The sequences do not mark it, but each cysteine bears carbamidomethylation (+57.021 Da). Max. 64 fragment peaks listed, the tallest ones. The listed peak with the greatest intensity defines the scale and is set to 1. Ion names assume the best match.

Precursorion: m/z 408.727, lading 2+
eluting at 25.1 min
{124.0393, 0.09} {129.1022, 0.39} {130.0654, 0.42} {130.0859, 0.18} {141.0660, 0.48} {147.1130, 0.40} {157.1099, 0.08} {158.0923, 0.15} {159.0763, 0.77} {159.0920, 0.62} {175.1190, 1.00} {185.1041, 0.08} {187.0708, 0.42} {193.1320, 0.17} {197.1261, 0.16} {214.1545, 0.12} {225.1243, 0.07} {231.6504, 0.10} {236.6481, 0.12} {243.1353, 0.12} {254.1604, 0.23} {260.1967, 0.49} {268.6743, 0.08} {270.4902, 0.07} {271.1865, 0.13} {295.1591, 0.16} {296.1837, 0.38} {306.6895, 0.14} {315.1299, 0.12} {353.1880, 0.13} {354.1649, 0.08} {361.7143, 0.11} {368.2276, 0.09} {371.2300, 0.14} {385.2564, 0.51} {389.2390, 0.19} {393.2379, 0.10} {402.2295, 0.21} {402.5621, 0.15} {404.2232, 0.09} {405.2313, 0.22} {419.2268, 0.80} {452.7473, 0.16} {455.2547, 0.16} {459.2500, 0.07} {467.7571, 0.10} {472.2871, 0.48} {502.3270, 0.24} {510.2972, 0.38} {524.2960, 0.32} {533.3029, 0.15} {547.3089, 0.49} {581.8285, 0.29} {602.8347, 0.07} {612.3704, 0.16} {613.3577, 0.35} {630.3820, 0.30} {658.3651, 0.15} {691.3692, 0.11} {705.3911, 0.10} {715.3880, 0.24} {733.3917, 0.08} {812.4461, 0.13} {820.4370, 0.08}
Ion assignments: 147.11: y1 +K; 260.20: y2 +L; 389.24: y3 +E; 502.33: y4 +L; 630.38: y5 +Q; 187.07: b2 +GE; 315.13: b3 +Q; 129.10: y1-H2O; 130.09: y1-NH3; 371.23: y3-H2O; 612.37: y5-H2O; 613.36: y5-NH3; 306.69: y5-H2O^2; 159.08: a2
Suggested sequence: GEQLELK (outside chance); or GEQLEIK (outside chance); or GEQIEIK (outside chance)
These differ only by I and L, which have the same mass.
Apparently also in the isolation window: RRPPGWSPLR, 3+, precursor 407.90. Ions: 175.12: y1; 385.26: y3; 472.29: y4; 658.37: y5; 715.39: y6; 812.45: y7

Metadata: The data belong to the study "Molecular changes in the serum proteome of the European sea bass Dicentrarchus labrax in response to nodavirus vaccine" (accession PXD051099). Species: Dicentrarchus labrax. Sample details: material: blood serum. Digest: trypsin. The instrument used was Orbitrap Exploris 480.